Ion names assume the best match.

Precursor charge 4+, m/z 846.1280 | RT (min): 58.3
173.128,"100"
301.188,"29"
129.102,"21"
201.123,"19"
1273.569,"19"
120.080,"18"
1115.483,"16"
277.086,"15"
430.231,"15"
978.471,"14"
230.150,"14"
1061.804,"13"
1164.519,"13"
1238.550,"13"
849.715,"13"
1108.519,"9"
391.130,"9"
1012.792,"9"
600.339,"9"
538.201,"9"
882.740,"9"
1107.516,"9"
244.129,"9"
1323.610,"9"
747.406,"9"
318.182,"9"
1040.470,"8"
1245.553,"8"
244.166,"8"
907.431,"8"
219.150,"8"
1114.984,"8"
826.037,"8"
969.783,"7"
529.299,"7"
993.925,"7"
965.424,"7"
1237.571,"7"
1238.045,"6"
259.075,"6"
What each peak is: y2 (244.166); y3 (301.188); y4 (430.231); y5 (529.299); y6 (600.339); y7 (747.406); y8 (907.431); y9 (978.471); y10 (1107.516); b2 (201.123); b21^2 (1238.045); y1-H2O (129.102); a2 (173.128); DK internal (244.129); M[Oxidation]E-H2O internal (259.075); M[Oxidation]E internal (277.086); FVA internal (318.182); M[Oxidation]EN internal (391.130); M[Oxidation]ENF internal (538.201); immonium F (120.080); y10 M+1 (1108.519); b21^2 M+1 (1238.550)
Leading candidate: TVM[Oxidation]ENFVAFVDKC[Carbamidomethyl]C[Carbamidomethyl]AADD[Carbamidomethyl]KEAC[Carbamidomethyl]FAVEGPK
Match confidence: unlikely, 5%
Alternatives: TVM[Oxidation]ENFVAFVDKC[Carbamidomethyl]C[Carbamidomethyl]AAD[Carbamidomethyl]DKEAC[Carbamidomethyl]FAVEGPK - unlikely, 5%; TVM[Oxidation]ENFVAFVD[Carbamidomethyl]KC[Carbamidomethyl]C[Carbamidomethyl]AADDKEAC[Carbamidomethyl]FAVEGPK - unlikely, 5%; TVM[Oxidation]E[Carbamidomethyl]NFVAFVDKC[Carbamidomethyl]C[Carbamidomethyl]AADDKEAC[Carbamidomethyl]FAVEGPK - unlikely, 5%
Localization is not certain.

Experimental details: The sample was prepared from Mus musculus. Recorded for this sample: material: keratinocytes; genotype: Cre-inducible TurboID-MAP3K1 transgenic. Digest: trypsin. Fragmentation by HCD; spectra measured on Orbitrap Eclipse.